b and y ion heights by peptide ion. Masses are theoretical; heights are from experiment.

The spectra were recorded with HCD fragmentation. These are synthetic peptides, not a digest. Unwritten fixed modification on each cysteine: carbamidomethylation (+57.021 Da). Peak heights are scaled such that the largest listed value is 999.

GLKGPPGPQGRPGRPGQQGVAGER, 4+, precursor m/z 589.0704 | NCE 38
171.113	18	b2
175.119	70	y1
299.208	7	b3
356.229	59	b4
361.183	7	y3
432.220	15	y4
507.938	5	y15 3+
531.289	6	y5
577.805	4	y11 2+
582.975	13	y17 3+
588.310	14	y6
589.324	30	b18 3+
601.982	39	y18 3+
607.356	4	b7
634.333	233	y19 3+
654.842	49	y13 2+
666.684	397	y20 3+
685.691	999	y21 3+
716.369	8	y7
728.390	140	y22 3+
761.403	7	y15 2+
873.959	6	y17 2+
902.470	4	y18 2+
950.996	24	y19 2+
998.501	23	y10
999.522	9	y20 2+

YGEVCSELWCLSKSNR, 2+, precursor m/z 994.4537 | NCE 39
175.119	395	y1
221.092	999	b2
289.162	128	y2
350.135	879	b3
376.194	329	y3
504.289	254	y4
591.321	443	y5
704.405	312	y6
864.436	684	y7
1050.515	733	y8
1163.599	422	y9
1292.642	207	y10
1379.674	449	y11
1539.704	306	y12

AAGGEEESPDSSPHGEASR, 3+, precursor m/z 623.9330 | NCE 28
143.081	295	b2
200.103	125	b3
257.124	243	b4
377.186	136	y7 2+
386.167	134	b5
464.218	134	y9 2+
570.257	973	y11 2+
613.773	999	y12 2+
678.295	969	y13 2+
742.816	606	y14 2+
807.337	286	y15 2+
835.848	299	y16 2+
864.359	685	y17 2+
1139.508	141	y11

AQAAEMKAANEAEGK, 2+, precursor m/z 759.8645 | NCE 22
147.113	147	y1
200.103	427	b2
204.134	686	y2
271.140	264	b3
333.177	226	y3
342.177	146	b4
404.214	386	y4
471.220	261	b5
602.260	285	b6
624.798	366	y12 2+
647.299	266	y6
660.317	999	y13 2+
718.337	260	y7
730.355	325	b7
789.374	744	y8
801.392	294	b8
917.469	458	y9
1048.509	700	y10
1115.515	337	b11
1177.552	408	y11
1186.552	221	b12
1248.589	245	y12
1315.595	530	b13
1319.626	350	y13
1372.616	157	b14

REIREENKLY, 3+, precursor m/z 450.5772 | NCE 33
182.081	190	y1
278.172	24	b4 2+
286.151	53	b2
295.165	32	y2
342.693	21	b5 2+
399.235	19	b3
407.214	79	b6 2+
464.236	133	b7 2+
528.283	999	b8 2+
532.790	9	y8 2+
584.825	93	b9 2+
813.421	4	b6
927.464	8	b7

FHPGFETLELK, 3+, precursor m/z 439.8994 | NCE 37
147.113	330	y1
260.197	408	y2
285.135	999	b2
382.187	11	b3
389.239	124	y3
439.209	130	b4
502.324	180	y4
586.277	116	b5
603.371	152	y5
715.320	27	b6
732.414	12	y6

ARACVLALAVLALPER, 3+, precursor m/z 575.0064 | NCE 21
349.713	106	y6 2+
371.705	85	b7 2+
401.214	496	y3
428.247	294	b8 2+
463.766	800	b9 2+
513.300	940	b10 2+
514.298	583	y4
569.842	503	b11 2+
585.336	999	y5
605.360	462	b12 2+
661.902	39	b13 2+
698.420	623	y6
742.403	159	b7
797.488	293	y7
855.487	136	b8
868.525	135	y8
926.524	282	b9
1025.592	195	b10

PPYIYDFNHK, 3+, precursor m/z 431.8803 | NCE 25
147.113	559	y1
195.113	71	b2
273.145	603	y4 2+
284.172	96	y2
330.659	139	y5 2+
358.176	200	b3
398.215	250	y3
471.260	999	b4
545.283	363	y4
598.790	841	y9 2+
634.324	149	b5
660.310	519	y5
749.350	539	b6
823.373	343	y6
936.457	310	y7
1099.521	94	y8

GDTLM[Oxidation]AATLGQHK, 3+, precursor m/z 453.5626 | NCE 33
147.113	285	y1
173.056	350	b2
235.130	30	y4 2+
274.103	257	b3
284.172	479	y2
291.672	118	y5 2+
342.195	134	y6 2+
377.714	105	y7 2+
387.187	24	b4
412.230	69	y3
413.233	115	y8 2+
469.252	999	y4
486.750	455	y9 2+
534.223	17	b5
543.292	167	y10 2+
582.336	494	y5
593.816	53	y11 2+
605.260	28	b6
683.383	700	y6
754.421	397	y7
825.458	461	y8
972.493	105	y9

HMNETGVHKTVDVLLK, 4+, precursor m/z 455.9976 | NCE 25
147.113	245	y1
187.144	24	y3 2+
260.197	175	y2
269.107	162	b2
307.124	36	b5 2+
351.554	131	y9 3+
373.281	223	y3
383.150	189	b3
403.584	33	y11 3+
412.205	33	b11 3+
437.266	357	y12 3+
450.547	227	b12 3+
472.349	199	y4
483.570	94	b13 3+
512.192	676	b4
521.265	56	b14 3+
526.827	523	y9 2+
561.975	54	y15 3+
568.269	51	b10 2+
576.361	52	y10 2+
587.376	311	y5
604.872	999	y11 2+
617.803	59	b11 2+
655.396	299	y12 2+
670.261	235	b6
675.317	145	b12 2+
724.851	131	b13 2+
769.330	40	b7
781.393	229	b14 2+
787.492	107	y7
915.587	53	y8